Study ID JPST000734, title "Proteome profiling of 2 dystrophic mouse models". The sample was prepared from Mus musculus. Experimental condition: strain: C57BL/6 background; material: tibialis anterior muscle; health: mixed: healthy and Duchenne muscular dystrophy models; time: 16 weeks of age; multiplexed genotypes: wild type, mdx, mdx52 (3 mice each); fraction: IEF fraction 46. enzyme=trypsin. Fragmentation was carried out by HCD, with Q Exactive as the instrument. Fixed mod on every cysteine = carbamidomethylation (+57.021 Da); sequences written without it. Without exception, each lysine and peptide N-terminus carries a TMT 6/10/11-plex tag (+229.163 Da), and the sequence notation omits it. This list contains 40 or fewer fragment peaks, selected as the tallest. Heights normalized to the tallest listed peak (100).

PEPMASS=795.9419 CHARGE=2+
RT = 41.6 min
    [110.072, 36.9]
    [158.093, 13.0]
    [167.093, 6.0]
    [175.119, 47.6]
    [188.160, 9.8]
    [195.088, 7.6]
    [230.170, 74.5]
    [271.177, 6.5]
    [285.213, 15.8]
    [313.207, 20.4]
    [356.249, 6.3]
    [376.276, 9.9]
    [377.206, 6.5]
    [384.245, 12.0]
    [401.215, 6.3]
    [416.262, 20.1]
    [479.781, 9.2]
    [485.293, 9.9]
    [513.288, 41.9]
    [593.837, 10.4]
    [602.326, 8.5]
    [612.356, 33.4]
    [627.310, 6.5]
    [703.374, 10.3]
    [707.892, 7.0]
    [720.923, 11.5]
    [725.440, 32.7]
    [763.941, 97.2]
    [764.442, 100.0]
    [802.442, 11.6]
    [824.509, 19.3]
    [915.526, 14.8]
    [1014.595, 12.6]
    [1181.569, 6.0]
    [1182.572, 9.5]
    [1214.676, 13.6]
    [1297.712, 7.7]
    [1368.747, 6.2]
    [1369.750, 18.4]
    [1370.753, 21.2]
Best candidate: M[Oxidation]AEVLVTGEQLR
Match probability: 0.99
Close rivals: none found
Modifications: oxidation on M1
Calculated mass: 1589.8650 Da
Mass error: +2.7 ppm
Bonds covered: 8 of 11
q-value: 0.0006
Stretches of unproven order: A2-E3, G8-E9, Q10-L11
Ion assignments: y1-17 = 158.09, y1 = 175.12, intact tag = 230.17, y2-17 = 271.18, b1 = 377.21, b2-64 = 384.25, y3 = 416.26, b3-64 = 513.29, y5 = 602.33, b4-64 = 612.36, y6 = 703.37, b5-64 = 725.44, precursor-64^2+ = 763.94, precursor-64^2+ isotope = 764.44, y7 = 802.44, b6-64 = 824.51, y8 = 915.53, y9 = 1014.60, y11 = 1214.68